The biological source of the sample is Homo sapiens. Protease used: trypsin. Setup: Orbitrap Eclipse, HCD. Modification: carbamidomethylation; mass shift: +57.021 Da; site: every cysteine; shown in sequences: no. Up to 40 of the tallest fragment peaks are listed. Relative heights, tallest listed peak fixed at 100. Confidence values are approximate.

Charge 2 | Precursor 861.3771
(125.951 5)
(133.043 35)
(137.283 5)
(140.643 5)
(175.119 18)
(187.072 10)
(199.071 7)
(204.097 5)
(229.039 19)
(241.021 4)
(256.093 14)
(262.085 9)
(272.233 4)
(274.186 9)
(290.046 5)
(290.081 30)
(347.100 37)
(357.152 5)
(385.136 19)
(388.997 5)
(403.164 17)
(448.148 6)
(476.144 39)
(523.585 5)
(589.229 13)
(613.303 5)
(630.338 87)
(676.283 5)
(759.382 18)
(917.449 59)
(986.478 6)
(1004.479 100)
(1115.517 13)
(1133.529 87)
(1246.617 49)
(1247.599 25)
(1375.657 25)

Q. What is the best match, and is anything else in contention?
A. DACELESGTEPCVVR (confidence 0.99)

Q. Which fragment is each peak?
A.
- 1004.479: y9
- 1133.529: y10
- 630.338: y5
- 917.449: y8
- 1246.617: y11
- 476.144: b4
- 347.100: b3
- 133.043: immonium C(cam)
- 290.081: internal CE
- 1375.657: y12
- 175.119: y1
- 759.382: y6
- 403.164: internal CEL
- 1115.517: y10-H2O
- 589.229: b5
- 187.072: b2
- 274.186: y2
- 262.085: internal CE-CO
- 448.148: a4
- 986.478: y9-H2O
- 613.303: y5-NH3